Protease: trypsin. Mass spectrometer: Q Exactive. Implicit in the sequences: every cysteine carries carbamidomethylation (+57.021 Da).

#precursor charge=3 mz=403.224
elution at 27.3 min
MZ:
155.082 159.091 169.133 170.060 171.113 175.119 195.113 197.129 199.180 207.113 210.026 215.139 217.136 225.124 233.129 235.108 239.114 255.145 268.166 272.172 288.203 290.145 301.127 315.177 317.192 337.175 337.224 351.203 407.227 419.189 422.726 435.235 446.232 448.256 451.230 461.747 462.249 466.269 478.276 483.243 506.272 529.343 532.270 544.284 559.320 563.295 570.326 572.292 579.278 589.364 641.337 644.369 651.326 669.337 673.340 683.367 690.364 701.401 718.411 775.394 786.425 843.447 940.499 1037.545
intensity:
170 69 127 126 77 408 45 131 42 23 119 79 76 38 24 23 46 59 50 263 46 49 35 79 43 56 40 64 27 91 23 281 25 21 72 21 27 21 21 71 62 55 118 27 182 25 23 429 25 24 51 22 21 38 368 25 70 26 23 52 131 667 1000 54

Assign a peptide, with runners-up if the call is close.
VAPPGLTHYPR
Probability correct: 0.99

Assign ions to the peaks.
155.082 -> internal PG | 171.113 -> b2 | 175.119 -> y1 | 195.113 -> internal PP | 197.129 -> internal LT-H2O | 215.139 -> internal LT | 239.114 -> internal TH | 255.145 -> y2-NH3 | 268.166 -> b3 | 272.172 -> y2 | 301.127 -> internal HY | 337.175 -> y5(2+) | 435.235 -> y3 | 461.747 -> y8-H2O(2+) | 466.269 -> internal PPGLT | 506.272 -> internal PGLTH | 572.292 -> y4 | 669.337 -> internal PGLTHY | 673.340 -> y5 | 786.425 -> y6 | 843.447 -> y7 | 940.499 -> y8 | 1037.545 -> y9

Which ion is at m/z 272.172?
Identity of m/z 272.172: y2 - the last 2 residues (PR), charge 1+.

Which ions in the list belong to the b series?
b2 and b3.